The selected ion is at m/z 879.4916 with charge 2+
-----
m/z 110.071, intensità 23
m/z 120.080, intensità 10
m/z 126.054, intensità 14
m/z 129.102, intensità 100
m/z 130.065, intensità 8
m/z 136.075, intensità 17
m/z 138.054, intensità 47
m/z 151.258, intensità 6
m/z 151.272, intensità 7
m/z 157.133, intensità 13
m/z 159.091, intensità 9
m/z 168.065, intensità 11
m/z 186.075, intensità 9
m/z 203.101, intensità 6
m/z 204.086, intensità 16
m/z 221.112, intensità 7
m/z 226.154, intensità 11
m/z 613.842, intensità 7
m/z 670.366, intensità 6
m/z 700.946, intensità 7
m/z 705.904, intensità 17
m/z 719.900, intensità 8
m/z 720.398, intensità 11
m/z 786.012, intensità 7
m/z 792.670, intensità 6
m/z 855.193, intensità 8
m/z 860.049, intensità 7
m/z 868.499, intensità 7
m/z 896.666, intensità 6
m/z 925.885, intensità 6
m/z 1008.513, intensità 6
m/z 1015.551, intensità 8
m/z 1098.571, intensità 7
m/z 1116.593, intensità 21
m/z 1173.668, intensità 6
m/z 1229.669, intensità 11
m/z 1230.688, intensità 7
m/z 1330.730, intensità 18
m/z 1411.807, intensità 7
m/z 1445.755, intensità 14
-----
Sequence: ALKDTLTSRPAQGVVTT - 0.99
Mods: none; Elemental formula: C75H132N22O26; Protein's organism: Homo sapiens; Order not fixed by the main ion series: A1-K3, S8-G13
Peak annotations:
-----
m/z 110.071, intensità 23 = ?
m/z 120.080, intensità 10 = ?
m/z 126.054, intensità 14 = ?
m/z 129.102, intensità 100 = ?
m/z 130.065, intensità 8 = ?
m/z 136.075, intensità 17 = ?
m/z 138.054, intensità 47 = ?
m/z 151.258, intensità 6 = ?
m/z 151.272, intensità 7 = ?
m/z 157.133, intensità 13 = a2+
m/z 159.091, intensità 9 = ?
m/z 168.065, intensità 11 = ?
m/z 186.075, intensità 9 = ?
m/z 203.101, intensità 6 = y2-H2O+
m/z 204.086, intensità 16 = ?
m/z 221.112, intensità 7 = y2+
m/z 226.154, intensità 11 = ?
m/z 613.842, intensità 7 = ?
m/z 670.366, intensità 6 = b13++
m/z 700.946, intensità 7 = ?
m/z 705.904, intensità 17 = ?
m/z 719.900, intensità 8 = b14++
m/z 720.398, intensità 11 = b14++ M+1
m/z 786.012, intensità 7 = ?
m/z 792.670, intensità 6 = ?
m/z 855.193, intensità 8 = ?
m/z 860.049, intensità 7 = ?
m/z 868.499, intensità 7 = ?
m/z 896.666, intensità 6 = ?
m/z 925.885, intensità 6 = ?
m/z 1008.513, intensità 6 = ?
m/z 1015.551, intensità 8 = y10+
m/z 1098.571, intensità 7 = y11-H2O+
m/z 1116.593, intensità 21 = y11+
m/z 1173.668, intensità 6 = ?
m/z 1229.669, intensità 11 = y12+
m/z 1230.688, intensità 7 = ?
m/z 1330.730, intensità 18 = y13+
m/z 1411.807, intensità 7 = ?
m/z 1445.755, intensità 14 = y14+
-----

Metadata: Organism: Homo sapiens. Experimental condition: material: tumor tissue; clinical group: clear cell renal cell carcinoma; extract: HLA class II peptides (Tü39 and L243 immunoprecipitation). Protease digestion: not performed. Spectra were recorded on LTQ Orbitrap using HCD fragmentation.